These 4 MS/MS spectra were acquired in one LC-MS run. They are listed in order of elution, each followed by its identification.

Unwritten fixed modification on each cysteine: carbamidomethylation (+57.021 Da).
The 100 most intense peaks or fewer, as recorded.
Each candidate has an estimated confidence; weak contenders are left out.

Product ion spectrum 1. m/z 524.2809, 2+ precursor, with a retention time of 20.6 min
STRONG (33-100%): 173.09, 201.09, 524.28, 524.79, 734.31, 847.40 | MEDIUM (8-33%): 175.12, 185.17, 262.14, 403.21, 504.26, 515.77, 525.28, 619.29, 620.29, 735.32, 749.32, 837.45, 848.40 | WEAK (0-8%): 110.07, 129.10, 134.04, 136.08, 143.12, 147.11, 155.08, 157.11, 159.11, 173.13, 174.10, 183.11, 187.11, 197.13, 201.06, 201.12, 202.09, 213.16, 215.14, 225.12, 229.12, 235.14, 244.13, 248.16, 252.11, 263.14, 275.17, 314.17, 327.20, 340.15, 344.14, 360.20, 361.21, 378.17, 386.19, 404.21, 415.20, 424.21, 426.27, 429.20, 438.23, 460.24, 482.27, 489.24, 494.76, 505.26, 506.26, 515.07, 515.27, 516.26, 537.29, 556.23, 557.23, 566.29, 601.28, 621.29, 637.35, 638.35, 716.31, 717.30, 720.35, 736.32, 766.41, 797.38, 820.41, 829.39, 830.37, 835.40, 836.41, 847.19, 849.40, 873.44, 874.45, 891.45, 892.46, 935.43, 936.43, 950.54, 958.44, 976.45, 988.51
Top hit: RPLDIYDR, 90%
Annotation: {"136.08": "imm(Y)", "157.11": "y1-18", "175.12": "y1", "482.27": "b4", "515.27": "p-18^2", "515.77": "p-17^2", "524.28": "p^2", "524.79": "p^2+i", "566.29": "y4", "873.44": "b7", "874.45": "b7+i", "891.45": "y7", "892.46": "y7+i"}
Looks chimeric with: AELDDTPMR, 2+, precursor 524.24. Ions: b2 201.09, b3 314.17, y3 403.21, b4 429.20, y4 504.26, y5 619.29, y6 734.31, y7 847.40, y8 976.45

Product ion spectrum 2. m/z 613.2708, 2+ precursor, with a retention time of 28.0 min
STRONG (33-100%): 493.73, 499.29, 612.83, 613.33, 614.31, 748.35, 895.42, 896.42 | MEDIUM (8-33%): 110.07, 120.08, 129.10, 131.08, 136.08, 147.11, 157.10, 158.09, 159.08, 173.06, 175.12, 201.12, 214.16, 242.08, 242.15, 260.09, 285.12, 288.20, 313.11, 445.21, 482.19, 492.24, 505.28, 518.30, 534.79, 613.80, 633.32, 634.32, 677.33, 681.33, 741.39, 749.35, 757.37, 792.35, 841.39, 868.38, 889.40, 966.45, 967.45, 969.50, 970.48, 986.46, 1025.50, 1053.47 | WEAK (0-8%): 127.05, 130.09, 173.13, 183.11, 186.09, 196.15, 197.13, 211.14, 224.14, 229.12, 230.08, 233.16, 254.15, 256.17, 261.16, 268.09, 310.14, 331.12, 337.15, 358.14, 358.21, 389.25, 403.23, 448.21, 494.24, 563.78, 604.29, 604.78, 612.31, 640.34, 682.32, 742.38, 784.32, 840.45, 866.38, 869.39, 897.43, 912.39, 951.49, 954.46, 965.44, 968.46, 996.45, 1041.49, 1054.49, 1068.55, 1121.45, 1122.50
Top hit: GDSAFDDETLR, 99%
Annotation: {"120.08": "imm(F)", "158.09": "y1-17", "173.06": "b2", "175.12": "y1", "242.08": "b3-18", "260.09": "b3", "288.20": "y2", "313.11": "b4-18", "331.12": "b4", "389.25": "y3", "448.21": "y7^2", "518.30": "y4", "633.32": "y5", "634.32": "y5+i", "748.35": "y6", "749.35": "y6+i", "895.42": "y7", "896.42": "y7+i", "966.45": "y8", "967.45": "y8+i", "968.46": "y8+2i"}

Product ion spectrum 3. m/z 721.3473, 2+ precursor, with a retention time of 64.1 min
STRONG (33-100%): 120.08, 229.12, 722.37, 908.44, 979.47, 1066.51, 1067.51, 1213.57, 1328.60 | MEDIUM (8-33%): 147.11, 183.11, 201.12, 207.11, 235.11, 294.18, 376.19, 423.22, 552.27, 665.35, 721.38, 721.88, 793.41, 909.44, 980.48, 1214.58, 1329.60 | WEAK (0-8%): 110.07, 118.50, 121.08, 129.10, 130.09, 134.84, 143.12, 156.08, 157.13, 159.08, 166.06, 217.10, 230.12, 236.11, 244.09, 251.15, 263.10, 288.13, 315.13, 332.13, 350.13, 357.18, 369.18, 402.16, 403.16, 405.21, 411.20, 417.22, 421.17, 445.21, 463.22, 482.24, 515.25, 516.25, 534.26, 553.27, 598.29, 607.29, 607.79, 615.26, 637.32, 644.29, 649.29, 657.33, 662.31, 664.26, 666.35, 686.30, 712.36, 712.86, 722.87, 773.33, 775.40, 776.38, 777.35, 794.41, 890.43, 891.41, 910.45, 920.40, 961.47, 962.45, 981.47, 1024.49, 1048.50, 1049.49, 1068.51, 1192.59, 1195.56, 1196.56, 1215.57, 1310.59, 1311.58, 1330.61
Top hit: IDFSADQIEEFK, 99%
Annotation: {"120.08": "imm(F)", "121.08": "imm(F)+i", "129.10": "y1-18", "130.09": "y1-17", "147.11": "y1", "159.08": "int. SA", "201.12": "a2", "207.11": "int. FS-28", "217.10": "int. FS-18", "229.12": "b2", "230.12": "b2+i", "235.11": "int. FS", "236.11": "int. FS+i", "244.09": "int. DQ", "263.10": "int. DF", "294.18": "y2", "315.13": "int. ADQ", "332.13": "int. DFS-18", "350.13": "int. DFS", "357.18": "int. DQI", "376.19": "b3", "405.21": "y3-18", "421.17": "int. DFSA", "423.22": "y3", "445.21": "b4-18", "463.22": "b4", "516.25": "b5-18", "534.26": "b5", "552.27": "y4", "553.27": "y4+i", "598.29": "y10-18^2", "607.29": "y10^2", "607.79": "y10^2+i", "649.29": "b6", "665.35": "y5", "666.35": "y5+i", "775.40": "y6-18", "776.38": "y6-17", "793.41": "y6", "794.41": "y6+i", "890.43": "b8", "891.41": "y7-17", "908.44": "y7", "909.44": "y7+i", "910.45": "y7+2i", "961.47": "y8-18", "962.45": "y8-17", "979.47": "y8", "980.48": "y8+i", "981.47": "y8+2i", "1048.50": "y9-18", "1066.51": "y9", "1067.51": "y9+i", "1068.51": "y9+2i", "1195.56": "y10-18", "1196.56": "y10-18+i", "1213.57": "y10", "1214.58": "y10+i", "1215.57": "y10+2i", "1310.59": "y11-18", "1311.58": "y11-18+i", "1328.60": "y11", "1329.60": "y11+i", "1330.61": "y11+2i"}

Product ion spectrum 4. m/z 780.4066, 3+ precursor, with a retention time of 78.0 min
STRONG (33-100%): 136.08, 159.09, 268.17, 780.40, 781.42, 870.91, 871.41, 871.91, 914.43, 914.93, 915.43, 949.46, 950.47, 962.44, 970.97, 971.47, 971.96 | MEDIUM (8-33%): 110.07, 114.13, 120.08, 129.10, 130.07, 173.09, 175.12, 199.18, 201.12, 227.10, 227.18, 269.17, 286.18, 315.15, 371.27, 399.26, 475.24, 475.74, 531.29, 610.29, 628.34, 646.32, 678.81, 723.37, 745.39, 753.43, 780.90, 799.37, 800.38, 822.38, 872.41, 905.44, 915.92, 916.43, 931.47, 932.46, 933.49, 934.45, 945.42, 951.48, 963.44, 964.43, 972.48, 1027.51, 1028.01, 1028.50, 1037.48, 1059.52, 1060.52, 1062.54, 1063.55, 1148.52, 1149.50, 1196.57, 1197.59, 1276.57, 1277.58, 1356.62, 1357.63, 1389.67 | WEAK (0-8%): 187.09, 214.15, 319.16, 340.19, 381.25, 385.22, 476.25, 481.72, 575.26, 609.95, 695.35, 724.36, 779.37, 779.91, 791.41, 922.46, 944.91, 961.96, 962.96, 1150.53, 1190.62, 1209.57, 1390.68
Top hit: ATLIISPSSICHQWVDEINR, 90%
Annotation: {"110.07": "imm(H)", "159.09": "imm(W)", "173.09": "b2", "175.12": "y1", "199.18": "int. LI-28", "201.12": "int. IS", "227.18": "int. LI", "268.17": "b3-18", "269.17": "b3-18+i", "286.18": "b3", "315.15": "y5-17^2", "371.27": "a4", "381.25": "b4-18", "385.22": "y3-17", "399.26": "b4", "531.29": "y4", "646.32": "y5", "678.81": "y10^2", "745.39": "y6", "780.40": "p^3", "822.38": "y13^2", "870.91": "y14^2", "871.41": "y14^2+i", "871.91": "y14^2+2i", "872.41": "y14^2+3i", "914.43": "y15^2", "914.93": "y15^2+i", "915.43": "y15^2+2i", "931.47": "y7", "932.46": "y7+i", "961.96": "y16-18^2", "962.44": "y16-17^2", "970.97": "y16^2", "971.47": "y16^2+i", "971.96": "y16^2+2i", "1027.51": "y17^2", "1028.01": "y17^2+i", "1059.52": "y8", "1060.52": "y8+i", "1196.57": "y9", "1356.62": "y10", "1357.63": "y10+i"}

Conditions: Organism(s): Mus musculus. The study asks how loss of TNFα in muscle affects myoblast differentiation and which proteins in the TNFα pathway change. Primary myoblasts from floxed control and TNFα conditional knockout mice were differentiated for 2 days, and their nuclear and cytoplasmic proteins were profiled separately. Nuclear/cytoplasmic protein kit extraction, sonication, acetone precipitation, trypsin digestion, DTT/IAA; nanoLC (EASY-nLC 1200, 25 cm C18, 90 min gradient) on Orbitrap Exploris 480 with FAIMS (-45/-65 V), DDA top-25 HCD. The sample: material: primary myoblasts; genotype: floxed control (Tnf flox); time: 2 days differentiation; extract: nuclear protein fraction. For digestion, trypsin was used. MS instrument: Orbitrap Exploris 480 | fragmentation: HCD.